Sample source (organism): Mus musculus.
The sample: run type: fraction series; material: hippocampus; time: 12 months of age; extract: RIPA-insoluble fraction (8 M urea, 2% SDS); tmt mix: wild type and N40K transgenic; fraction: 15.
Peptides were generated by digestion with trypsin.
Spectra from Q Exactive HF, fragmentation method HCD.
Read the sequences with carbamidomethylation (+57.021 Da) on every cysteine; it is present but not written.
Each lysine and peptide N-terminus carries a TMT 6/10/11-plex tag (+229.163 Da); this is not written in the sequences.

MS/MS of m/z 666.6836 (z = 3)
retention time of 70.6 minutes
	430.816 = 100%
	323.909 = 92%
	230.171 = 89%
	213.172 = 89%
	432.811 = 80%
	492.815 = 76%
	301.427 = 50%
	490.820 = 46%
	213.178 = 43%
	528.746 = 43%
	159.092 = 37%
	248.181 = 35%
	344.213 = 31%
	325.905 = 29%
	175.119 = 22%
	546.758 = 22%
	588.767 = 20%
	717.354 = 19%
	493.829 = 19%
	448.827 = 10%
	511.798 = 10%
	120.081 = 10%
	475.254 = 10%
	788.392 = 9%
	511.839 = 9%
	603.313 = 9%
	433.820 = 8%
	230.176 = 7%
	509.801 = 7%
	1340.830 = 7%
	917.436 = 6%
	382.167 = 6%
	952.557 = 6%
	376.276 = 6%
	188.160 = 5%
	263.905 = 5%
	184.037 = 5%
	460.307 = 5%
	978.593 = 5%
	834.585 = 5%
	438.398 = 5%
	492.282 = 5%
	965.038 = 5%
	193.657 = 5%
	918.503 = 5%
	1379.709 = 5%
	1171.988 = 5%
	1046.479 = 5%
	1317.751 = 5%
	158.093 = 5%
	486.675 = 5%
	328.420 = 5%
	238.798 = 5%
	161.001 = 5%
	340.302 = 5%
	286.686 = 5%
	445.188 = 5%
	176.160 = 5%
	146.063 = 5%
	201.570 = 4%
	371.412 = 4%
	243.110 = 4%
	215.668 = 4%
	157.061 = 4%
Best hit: NMQNAEEWFKSR (prob. 0.90)
Mods: only the fixed ones | Calculated monoisotopic mass: 1997.0195 Da | Error: +4.7 ppm | Explained intensity: 21% | Backbone bonds with an ion: 8 of 11 | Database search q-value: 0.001 | Source protein: Neurofilament light polypeptide (Nefl, P08551) | Residues: 273-284 | Protein's organism: Mus musculus | Measured neutral mass: 1997.029 Da | Order taken from the database: W8-S11
Peaks accounted for: y1 = 175.119 | y5 = 952.557 | b1 = 344.213 | b2 = 475.254 | b3 = 603.313 | b4 = 717.354 | b5 = 788.392 | b6 = 917.436 | b7 = 1046.479 | y1-17 = 158.093 | imm. F = 120.081 | imm. W = 159.092 | intact tag = 230.171